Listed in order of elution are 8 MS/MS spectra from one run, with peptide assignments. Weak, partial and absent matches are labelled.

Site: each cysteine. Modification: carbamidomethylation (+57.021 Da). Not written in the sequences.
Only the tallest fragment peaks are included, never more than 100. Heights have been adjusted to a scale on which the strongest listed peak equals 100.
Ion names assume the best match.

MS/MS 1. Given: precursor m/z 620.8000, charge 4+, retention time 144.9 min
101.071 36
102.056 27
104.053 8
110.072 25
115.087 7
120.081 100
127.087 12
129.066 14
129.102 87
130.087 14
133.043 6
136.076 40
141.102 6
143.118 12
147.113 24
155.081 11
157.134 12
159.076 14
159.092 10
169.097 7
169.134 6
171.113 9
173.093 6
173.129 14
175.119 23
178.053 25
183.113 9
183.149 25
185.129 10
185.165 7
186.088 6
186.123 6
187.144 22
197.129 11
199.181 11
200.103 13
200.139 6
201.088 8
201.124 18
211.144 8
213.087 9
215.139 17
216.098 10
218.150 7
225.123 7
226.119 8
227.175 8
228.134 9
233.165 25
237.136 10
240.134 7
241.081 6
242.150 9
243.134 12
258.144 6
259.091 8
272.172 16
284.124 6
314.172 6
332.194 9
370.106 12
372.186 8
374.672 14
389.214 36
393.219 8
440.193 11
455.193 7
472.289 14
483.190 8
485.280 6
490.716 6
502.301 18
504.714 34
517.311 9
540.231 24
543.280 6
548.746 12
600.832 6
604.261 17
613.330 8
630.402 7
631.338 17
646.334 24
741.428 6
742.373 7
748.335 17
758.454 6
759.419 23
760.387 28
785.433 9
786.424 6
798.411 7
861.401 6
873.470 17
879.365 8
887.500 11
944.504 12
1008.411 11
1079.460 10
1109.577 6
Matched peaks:
ion	m/z
y1 +K	147.11
y3 +GQ	332.19
y4 +G	389.21
y5 +L	502.30
y6 +E	631.34
y7 +E	760.39
y8 +L	873.47
y9 +A	944.50
b2 +VH	237.14
b7	748.34
b7++	374.67
b8 +M	879.37
b8++	440.19
b9 +E	1008.41
b9++	504.71
b10 +A	1079.46
b10++	540.23
b11++ +Q	604.26
y1-H2O	129.10
y1-NH3	130.09
y2-NH3	258.14
y4-NH3	372.19
y5-NH3	485.28
y6-H2O	613.33
y7-H2O	742.37
internal LGG	228.13
internal Q[Deamidated]AL	314.17
Imm-Q	101.07
Imm-E	102.06
Imm-M	104.05
Imm-H	110.07
Candidate: VHSHSAEMEAQLSQ[Deamidated]ALEELGGQK (0.65); else VHSHSAEMEAQLSQALEELGGQK with an M+1 precursor (0.30)
Deamidation and a 13C precursor both add about 1 Da.

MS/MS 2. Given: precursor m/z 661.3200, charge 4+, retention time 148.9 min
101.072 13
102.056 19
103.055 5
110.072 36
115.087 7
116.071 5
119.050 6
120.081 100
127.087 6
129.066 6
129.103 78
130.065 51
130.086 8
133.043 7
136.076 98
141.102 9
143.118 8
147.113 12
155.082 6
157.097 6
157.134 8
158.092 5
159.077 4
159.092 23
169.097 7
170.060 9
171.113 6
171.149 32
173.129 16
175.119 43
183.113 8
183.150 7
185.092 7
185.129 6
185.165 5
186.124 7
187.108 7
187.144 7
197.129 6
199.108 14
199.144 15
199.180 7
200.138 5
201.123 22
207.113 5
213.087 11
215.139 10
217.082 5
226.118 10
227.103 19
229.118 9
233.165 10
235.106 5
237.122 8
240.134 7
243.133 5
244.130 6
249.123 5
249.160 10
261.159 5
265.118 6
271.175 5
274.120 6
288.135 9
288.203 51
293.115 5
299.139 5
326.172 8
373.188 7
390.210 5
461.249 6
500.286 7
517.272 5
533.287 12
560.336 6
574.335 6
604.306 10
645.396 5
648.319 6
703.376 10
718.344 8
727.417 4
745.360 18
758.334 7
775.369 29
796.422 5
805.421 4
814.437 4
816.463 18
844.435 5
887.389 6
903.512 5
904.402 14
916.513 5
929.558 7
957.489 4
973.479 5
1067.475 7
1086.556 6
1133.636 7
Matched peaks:
ion	m/z
y1 +R	175.12
y2 +I	288.20
y4 +ND	517.27
y5 +S	604.31
y6 +N	718.34
y7 +G	775.37
y9 +YE	1067.48
b2 +VV	199.14
b9	957.49
y1-NH3	158.09
y2-NH3	271.18
y8-NH3	887.39
a2	171.15
Imm-E	102.06
Imm-F	120.08
Imm-Y	136.08
Imm-W	159.09
Candidate: VVTEKSPTDWALFTYEGNSNDIR (0.90)

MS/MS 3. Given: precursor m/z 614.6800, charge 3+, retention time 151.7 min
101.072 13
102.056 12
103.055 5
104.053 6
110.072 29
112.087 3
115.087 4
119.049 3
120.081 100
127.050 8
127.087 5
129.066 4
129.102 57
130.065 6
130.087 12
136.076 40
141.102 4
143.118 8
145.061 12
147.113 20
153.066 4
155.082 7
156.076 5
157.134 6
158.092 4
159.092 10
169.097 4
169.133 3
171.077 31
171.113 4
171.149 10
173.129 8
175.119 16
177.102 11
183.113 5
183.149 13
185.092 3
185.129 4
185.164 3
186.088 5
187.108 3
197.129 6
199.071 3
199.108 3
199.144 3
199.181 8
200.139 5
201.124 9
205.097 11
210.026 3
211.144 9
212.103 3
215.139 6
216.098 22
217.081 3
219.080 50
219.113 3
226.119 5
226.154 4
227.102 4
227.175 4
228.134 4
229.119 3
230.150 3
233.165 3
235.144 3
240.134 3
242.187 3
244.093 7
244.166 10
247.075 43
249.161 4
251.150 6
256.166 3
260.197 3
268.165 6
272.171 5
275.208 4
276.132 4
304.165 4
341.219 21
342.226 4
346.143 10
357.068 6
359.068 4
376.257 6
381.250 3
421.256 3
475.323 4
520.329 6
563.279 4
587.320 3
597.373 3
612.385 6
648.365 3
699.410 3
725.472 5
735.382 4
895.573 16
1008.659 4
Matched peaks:
ion	m/z
y1 +K	147.11
y2 +K	275.21
y3 +T	376.26
y4 +V	475.32
y5 +H	612.39
y6 +L	725.47
y8 +GI	895.57
y9 +L	1008.66
y11++ +AN	597.37
y13++ +GF	699.41
b2 +DM	247.08
b3 +V	346.14
y1-H2O	129.10
y1-NH3	130.09
a2	219.08
internal VVG	256.17
internal GFA	276.13
internal VGF	304.17
internal GILH	421.26
Imm-M	104.05
Imm-H	110.07
Imm-F	120.08
Candidate: DMVVGFANLGILHVTKK (0.99)

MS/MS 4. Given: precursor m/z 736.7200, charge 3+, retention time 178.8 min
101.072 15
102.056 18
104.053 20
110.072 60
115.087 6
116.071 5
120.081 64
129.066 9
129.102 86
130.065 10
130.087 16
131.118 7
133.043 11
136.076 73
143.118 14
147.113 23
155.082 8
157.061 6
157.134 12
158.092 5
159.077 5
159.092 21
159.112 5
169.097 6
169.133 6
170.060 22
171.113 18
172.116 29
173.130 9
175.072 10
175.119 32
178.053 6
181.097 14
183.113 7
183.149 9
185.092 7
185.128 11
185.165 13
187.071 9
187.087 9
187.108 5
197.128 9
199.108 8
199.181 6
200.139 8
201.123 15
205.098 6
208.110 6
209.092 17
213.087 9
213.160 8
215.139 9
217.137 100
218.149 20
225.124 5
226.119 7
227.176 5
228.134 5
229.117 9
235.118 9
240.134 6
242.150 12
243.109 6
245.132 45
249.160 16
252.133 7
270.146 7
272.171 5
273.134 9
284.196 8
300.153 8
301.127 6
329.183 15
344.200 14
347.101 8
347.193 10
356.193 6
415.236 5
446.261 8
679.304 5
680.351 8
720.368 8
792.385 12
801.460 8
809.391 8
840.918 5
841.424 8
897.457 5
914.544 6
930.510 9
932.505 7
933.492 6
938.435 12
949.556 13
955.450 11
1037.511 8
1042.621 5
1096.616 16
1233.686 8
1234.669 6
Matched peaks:
ion	m/z
y1 +K	147.11
y2 +A	218.15
y3 +E	347.19
y4 +V	446.26
y9	1042.62
y14++	840.92
y15++ +L	897.46
b2 +ML	245.13
b3 +V	344.20
b4 +A	415.24
y1-H2O	129.10
y1-NH3	130.09
y2-H2O	200.14
y2-NH3	201.12
y3-H2O	329.18
a2	217.14
internal ALG	242.15
internal LVA	284.20
internal LGE	300.15
internal GEC	347.10
internal LNQ	356.19
Imm-Q	101.07
Imm-E	102.06
Imm-M	104.05
Imm-C(cam)	133.04
Imm-Y	136.08
y14++ 13C	841.42
Candidate: MLVALGECYEKLNQLVEAK (0.99)

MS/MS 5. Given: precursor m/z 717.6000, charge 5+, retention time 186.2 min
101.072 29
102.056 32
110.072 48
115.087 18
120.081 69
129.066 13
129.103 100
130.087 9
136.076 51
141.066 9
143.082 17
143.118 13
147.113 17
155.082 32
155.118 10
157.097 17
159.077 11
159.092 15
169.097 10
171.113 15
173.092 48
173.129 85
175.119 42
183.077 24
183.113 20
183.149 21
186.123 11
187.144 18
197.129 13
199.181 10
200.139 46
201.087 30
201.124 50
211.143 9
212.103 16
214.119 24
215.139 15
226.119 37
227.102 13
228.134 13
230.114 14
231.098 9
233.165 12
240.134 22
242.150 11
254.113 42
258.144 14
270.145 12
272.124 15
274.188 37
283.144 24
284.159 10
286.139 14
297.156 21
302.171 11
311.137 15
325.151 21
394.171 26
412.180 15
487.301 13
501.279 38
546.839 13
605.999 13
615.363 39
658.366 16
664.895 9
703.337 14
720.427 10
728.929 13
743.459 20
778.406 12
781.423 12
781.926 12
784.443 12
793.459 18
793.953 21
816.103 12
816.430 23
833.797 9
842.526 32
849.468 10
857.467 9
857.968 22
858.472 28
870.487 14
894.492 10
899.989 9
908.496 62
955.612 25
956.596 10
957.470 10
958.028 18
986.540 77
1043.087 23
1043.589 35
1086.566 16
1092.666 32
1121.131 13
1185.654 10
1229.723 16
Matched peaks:
ion	m/z
y1 +R	175.12
y4 +ALQ	487.30
y5 +Q	615.36
y6 +K	743.46
y7 +V	842.53
y8 +I	955.61
y9 +H	1092.67
y9++	546.84
y10 +H	1229.72
y11++ +V	664.90
y12++ +Q	728.93
y13++ +E	793.46
y14++ +E	857.97
y15++ +T	908.50
y15+++	606.00
y16++ +V	958.03
y17++ +G	986.54
y18++ +I	1043.09
y20++ +GV	1121.13
y21++ +E	1185.65
b2 +EA	201.09
b3 +A	272.12
y12-NH3++	720.43
y13-H2O++	784.44
y14-NH3++	849.47
y15-NH3++	899.99
b2-H2O	183.08
b3-H2O	254.11
b4-H2O	325.15
b5-H2O	412.18
a1	102.06
a2	173.09
internal AAS-H2O	212.10
internal AAA	214.12
internal AAS	230.11
internal GVT-H2O	240.13
internal GVT	258.14
internal SLT-H2O	284.16
internal EGV	286.14
internal SLT	302.17
Imm-Q	101.07
Imm-H	110.07
y13++ 13C	793.95
y14++ 13C	858.47
y18++ 13C	1043.59
Candidate: EAAASLSLTLQKEGVIGVTEEQVHHIVKQALQR with an M+1 precursor (0.90)

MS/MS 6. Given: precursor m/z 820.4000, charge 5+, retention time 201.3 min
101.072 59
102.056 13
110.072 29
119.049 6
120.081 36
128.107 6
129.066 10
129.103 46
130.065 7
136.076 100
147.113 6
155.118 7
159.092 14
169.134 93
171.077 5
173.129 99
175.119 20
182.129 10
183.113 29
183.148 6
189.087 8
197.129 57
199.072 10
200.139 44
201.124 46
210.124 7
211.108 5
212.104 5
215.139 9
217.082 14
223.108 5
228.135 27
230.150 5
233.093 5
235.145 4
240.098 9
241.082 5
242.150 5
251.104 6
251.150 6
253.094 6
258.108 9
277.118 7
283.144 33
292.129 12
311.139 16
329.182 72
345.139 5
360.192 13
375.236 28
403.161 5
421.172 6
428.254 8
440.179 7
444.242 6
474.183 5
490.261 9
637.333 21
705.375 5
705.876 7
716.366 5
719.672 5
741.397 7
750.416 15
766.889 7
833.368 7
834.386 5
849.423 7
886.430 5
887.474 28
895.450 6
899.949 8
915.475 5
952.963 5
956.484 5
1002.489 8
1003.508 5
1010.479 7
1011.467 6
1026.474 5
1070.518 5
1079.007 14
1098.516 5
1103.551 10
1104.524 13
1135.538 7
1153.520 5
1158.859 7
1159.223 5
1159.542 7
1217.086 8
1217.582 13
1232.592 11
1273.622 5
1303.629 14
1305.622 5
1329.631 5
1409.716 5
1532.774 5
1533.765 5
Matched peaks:
ion	m/z
y1 +R	175.12
y3 +LS	375.24
y4 +D	490.26
y5 +F	637.33
y6 +L	750.42
y7 +H	887.47
y7++	444.24
y9 +TD	1103.55
y10 +E	1232.59
y11 +A	1303.63
y12++ +K	716.37
y13 +T	1532.77
y13++	766.89
y15++ +AW	895.45
y16++ +D	952.96
y17++ +D	1010.48
y18++ +H	1079.01
y18+++	719.67
y19++ +L	1135.54
y20++ +Y	1217.09
y21++ +L	1273.62
y21+++	849.42
b2 +TV	201.12
b3 +Q	329.18
b4 +V	428.25
b9	1003.51
b2-H2O	183.11
a2	173.13
internal VP-CO	169.13
internal SE-CO	189.09
internal VP	197.13
internal SE-H2O	199.07
internal KA	200.14
internal SE	217.08
internal YS-CO	223.11
internal VQ	228.14
internal TK	230.15
internal YS-H2O	233.09
internal EQ-H2O	240.10
internal QL	242.15
internal YS	251.10
internal LH	251.15
internal HD	253.09
internal EQ	258.11
internal YQ	292.13
internal SEQ	345.14
internal PVY	360.19
internal QEY-H2O	403.16
internal QEY	421.17
internal SEQE	474.18
Imm-Q	101.07
Imm-E	102.06
Imm-H	110.07
Imm-F	120.08
Imm-Y	136.08
Imm-W	159.09
y20++ 13C	1217.58
y13 13C	1533.77
Candidate: TVQVPVYSEQEYQLYLHDDAWTKAETDHLFDLSR with an M+1 precursor (0.90)

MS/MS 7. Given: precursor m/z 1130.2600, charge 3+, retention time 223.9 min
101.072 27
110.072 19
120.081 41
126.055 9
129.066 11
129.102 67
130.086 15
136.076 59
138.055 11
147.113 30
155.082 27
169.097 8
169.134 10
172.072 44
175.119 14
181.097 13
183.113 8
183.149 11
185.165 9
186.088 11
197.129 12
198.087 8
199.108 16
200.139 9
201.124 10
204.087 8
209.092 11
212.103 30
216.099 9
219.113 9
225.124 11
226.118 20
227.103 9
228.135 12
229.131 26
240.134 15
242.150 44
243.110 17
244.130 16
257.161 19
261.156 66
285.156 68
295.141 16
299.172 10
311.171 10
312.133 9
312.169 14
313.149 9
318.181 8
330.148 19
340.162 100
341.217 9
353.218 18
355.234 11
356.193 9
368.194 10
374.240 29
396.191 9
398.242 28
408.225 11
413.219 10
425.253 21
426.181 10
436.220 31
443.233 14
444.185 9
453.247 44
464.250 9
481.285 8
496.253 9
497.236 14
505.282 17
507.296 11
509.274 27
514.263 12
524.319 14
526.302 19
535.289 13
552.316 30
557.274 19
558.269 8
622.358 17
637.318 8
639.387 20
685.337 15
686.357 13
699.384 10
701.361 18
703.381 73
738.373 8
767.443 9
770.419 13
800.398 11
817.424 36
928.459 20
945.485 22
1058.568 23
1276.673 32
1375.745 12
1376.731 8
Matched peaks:
ion	m/z
y1 +K	147.11
y2 +N	261.16
y3 +I	374.24
y4 +M	505.28
y6 +PT	703.38
y7 +N	817.42
y8 +Q	945.49
y9 +I	1058.57
y11 +FA	1276.67
y12 +V	1375.75
b2 +GN	172.07
b3 +I	285.16
b4 +L	398.24
b5 +Q	526.30
b6 +I	639.39
b7 +Q	767.44
y1-H2O	129.10
y1-NH3	130.09
y2-NH3	244.13
y6-NH3	686.36
y7-NH3	800.40
y8-NH3	928.46
b5-NH3	509.27
b6-NH3	622.36
a3	257.16
internal PGG	212.10
internal GGQ	243.11
internal NPT-H2O	295.14
internal IQG	299.17
internal NPT	313.15
internal VFA	318.18
internal PTM	330.15
internal QNP	340.16
internal NIL	341.22
internal ILQ	355.23
internal IQN	356.19
internal PTMI	443.23
internal IQNP	453.25
internal PGGQLV	552.32
internal PTMIN	557.27
Imm-Q	101.07
Imm-F	120.08
Imm-Y	136.08
Candidate: GNILQIQGSQLSASYPGGQLVFAIQNPTMINK with an M+1 precursor (0.40); else GNILQIQGSQLSASYPGGQ[Deamidated]LVFAIQNPTMINK (0.30); else GNILQIQGSQ[Deamidated]LSASYPGGQLVFAIQNPTMINK (0.20)

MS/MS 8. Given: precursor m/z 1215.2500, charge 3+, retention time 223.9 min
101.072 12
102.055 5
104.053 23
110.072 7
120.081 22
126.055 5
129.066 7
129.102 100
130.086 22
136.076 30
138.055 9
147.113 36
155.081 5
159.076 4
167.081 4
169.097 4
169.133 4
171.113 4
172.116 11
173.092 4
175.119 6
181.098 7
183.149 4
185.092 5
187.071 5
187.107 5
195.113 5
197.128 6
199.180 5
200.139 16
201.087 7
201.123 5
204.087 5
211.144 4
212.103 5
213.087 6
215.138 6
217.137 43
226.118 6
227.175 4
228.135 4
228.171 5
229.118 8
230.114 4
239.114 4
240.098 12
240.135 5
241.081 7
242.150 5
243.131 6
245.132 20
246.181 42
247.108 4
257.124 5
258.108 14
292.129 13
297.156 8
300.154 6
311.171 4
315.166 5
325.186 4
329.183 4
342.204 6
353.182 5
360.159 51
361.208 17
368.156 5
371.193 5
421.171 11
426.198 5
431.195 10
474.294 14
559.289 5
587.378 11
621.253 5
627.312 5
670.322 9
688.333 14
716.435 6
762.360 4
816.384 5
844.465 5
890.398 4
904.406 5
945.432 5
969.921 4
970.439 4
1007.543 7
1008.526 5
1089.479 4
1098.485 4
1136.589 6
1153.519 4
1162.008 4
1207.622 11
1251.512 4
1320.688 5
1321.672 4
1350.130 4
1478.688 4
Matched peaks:
ion	m/z
y1 +K	147.11
y2 +V	246.18
y3 +D	361.21
y4 +L	474.29
y5 +L	587.38
y7 +QE	844.47
y8 +Y	1007.54
y9 +E	1136.59
y10 +A	1207.62
y11 +L	1320.69
b2 +ML	245.13
b3 +D	360.16
b4 +A	431.20
b5 +K	559.29
b6 +E	688.33
b7 +Q	816.38
b8 +E	945.43
b15++	904.41
b16++ +M	969.92
b19++ +QQQ	1162.01
y1-H2O	129.10
y1-NH3	130.09
y2-H2O	228.17
b6-H2O	670.32
b18-NH3++	1089.48
a2	217.14
internal DA-CO	159.08
internal AE-CO	173.09
internal DA	187.07
internal LL-CO	199.18
internal AK	200.14
internal AE	201.09
internal LD-CO	201.12
internal LL	227.18
internal LD	229.12
internal EQ-CO	230.11
internal EQ-H2O	240.10
internal QL	242.15
internal QQ	257.12
internal EQ	258.11
internal YQ	292.13
internal LDA	300.15
internal AKE-H2O	311.17
internal DAK	315.17
internal AKE	329.18
internal LLD	342.20
internal QEL-H2O	353.18
internal QEL	371.19
internal EYQ	421.17
Imm-Q	101.07
Imm-E	102.06
Imm-M	104.05
Imm-Y	136.08
Candidate: MLDAKEQEMTEMRDVMQQQLAEYQELLDVK with an M+1 precursor (0.65); else MLDAKEQEMTEMRDVMQ[Deamidated]QQLAEYQELLDVK (0.10); else MLDAKEQEMTEMRDVMQQ[Deamidated]QLAEYQELLDVK (0.10)

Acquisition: Organism: Homo sapiens. The study maps proteome changes in primary human peripheral blood mononuclear cells upon inflammatory stimulation and the counter-regulation by dexamethasone. This dataset holds the nuclear protein fraction of inflammation-stimulated cells from three donors, each split into four parts measured in duplicate. Experimental condition: material: peripheral blood mononuclear cells; treatment: inflammatory stimulation; extract: nuclear proteins; method: Q Exactive LC-MS/MS. Peptides were generated by digestion with trypsin. Fragmentation was done with HCD.